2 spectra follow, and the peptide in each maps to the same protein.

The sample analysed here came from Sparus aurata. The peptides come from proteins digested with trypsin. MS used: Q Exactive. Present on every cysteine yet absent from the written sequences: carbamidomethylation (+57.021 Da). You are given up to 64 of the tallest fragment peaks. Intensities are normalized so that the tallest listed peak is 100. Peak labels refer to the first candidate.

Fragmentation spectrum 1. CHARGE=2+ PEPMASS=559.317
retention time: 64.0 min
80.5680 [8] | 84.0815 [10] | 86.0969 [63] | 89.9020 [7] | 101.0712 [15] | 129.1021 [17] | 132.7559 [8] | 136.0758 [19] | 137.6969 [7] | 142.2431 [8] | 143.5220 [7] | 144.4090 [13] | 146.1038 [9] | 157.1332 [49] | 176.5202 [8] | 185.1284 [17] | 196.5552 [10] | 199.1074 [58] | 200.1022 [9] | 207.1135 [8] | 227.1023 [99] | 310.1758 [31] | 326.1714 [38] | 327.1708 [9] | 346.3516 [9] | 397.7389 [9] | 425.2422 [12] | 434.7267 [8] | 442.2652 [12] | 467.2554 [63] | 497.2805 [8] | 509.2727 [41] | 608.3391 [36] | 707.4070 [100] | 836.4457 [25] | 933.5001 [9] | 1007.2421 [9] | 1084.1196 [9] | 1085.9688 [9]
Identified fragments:
84.08  imm K-NH3
86.10  imm L/I
101.07  imm Q
129.10  y1-H2O
136.08  imm Y
157.13  a2
185.13  b2
199.11  int(PE-CO)
200.10  int(AQ)
227.10  int(PE)
310.18  y2
326.17  int(PEV)
425.24  int(PEVV)
467.26  y8²⁺
509.27  y4
608.34  y5
707.41  y6
836.45  y7
933.50  y8
ID: AIPEVVAQYK [99%]

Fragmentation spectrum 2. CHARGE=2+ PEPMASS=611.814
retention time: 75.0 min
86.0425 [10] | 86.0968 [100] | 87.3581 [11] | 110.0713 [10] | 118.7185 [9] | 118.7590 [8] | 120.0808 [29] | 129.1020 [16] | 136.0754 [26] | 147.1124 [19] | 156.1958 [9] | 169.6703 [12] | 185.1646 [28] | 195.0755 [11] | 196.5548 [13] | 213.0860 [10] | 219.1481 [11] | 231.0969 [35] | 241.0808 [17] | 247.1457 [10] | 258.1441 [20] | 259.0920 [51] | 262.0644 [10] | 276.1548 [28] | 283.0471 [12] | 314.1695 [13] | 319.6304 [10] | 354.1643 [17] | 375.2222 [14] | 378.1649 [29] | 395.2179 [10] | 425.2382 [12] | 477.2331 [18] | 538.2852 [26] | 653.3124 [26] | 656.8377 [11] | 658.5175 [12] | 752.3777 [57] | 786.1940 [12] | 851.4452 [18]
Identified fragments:
86.10  imm L/I
129.10  y1-H2O
136.08  imm Y
147.11  y1
231.10  a2
241.08  b2-H2O
258.14  y2-H2O
259.09  b2
276.15  y2
314.17  int(VVD)
354.16  b3-H2O
375.22  y3
378.16  int(VDY)
477.23  int(VVDY)
538.29  y4
653.31  y5
752.38  y6
851.45  y7
ID: EELVVDYVEK [99%]

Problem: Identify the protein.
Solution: Aldehyde dehydrogenase 1 family member L1 (ALDH1L1, A0A671UEE5).

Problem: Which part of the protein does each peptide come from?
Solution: AIPEVVAQYK (85-94), EELVVDYVEK (450-459).

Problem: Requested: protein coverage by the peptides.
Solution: 20 of 950 amino acid residues (2%).